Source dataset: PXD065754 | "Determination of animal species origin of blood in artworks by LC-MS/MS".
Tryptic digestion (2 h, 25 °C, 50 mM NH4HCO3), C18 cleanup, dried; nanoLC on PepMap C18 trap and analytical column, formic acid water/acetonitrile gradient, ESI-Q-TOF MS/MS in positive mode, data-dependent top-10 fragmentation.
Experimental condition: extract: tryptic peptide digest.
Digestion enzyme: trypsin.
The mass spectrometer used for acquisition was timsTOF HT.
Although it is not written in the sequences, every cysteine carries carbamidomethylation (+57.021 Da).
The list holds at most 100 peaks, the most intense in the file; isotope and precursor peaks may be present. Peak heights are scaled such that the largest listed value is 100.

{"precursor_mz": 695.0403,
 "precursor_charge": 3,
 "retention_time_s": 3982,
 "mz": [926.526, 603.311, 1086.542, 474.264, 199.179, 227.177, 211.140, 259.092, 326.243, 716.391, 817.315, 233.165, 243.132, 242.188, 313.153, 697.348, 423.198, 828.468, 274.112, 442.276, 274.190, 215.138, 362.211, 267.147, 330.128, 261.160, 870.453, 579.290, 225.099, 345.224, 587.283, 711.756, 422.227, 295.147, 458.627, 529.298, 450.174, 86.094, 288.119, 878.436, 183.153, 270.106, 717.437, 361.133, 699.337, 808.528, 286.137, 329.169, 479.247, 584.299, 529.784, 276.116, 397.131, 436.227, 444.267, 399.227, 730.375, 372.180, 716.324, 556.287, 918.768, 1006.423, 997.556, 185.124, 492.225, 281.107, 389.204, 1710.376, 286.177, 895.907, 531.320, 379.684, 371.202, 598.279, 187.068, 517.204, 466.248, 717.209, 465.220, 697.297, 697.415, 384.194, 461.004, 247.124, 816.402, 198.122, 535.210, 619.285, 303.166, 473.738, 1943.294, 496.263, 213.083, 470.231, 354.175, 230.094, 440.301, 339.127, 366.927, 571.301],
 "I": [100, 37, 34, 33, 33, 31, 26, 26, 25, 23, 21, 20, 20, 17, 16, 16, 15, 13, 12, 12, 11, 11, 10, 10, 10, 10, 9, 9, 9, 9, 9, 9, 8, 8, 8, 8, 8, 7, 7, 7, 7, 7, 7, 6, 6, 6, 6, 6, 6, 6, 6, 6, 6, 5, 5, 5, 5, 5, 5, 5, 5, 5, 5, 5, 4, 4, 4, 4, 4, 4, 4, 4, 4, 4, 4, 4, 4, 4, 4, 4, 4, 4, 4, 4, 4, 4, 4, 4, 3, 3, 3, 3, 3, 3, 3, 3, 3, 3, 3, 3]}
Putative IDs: {"LKEASWLEEAPLLEEAVR": "99%"}
Mods: none; Elemental formula: C94H151N23O30; Mass error: -0.3 ppm; Explained intensity: 34%; Source protein: Anion exchange protein (SLC4A1, A0ABI7ZBZ1); Taxon: Felis catus; Measured neutral mass: 2082.099 Da
Explained peaks:
86.094 → L/I immonium
242.188 → b2
270.106 → int. EAS-H2O
274.190 → y2
288.119 → int. EAS
330.128 → int. EEA
345.224 → y3
474.264 → y4
479.247 → b8 2+
529.298 → b5
579.290 → b10 2+
603.311 → y5
716.391 → y6
828.468 → b7
926.526 → y8
997.556 → y9
1086.542 → b9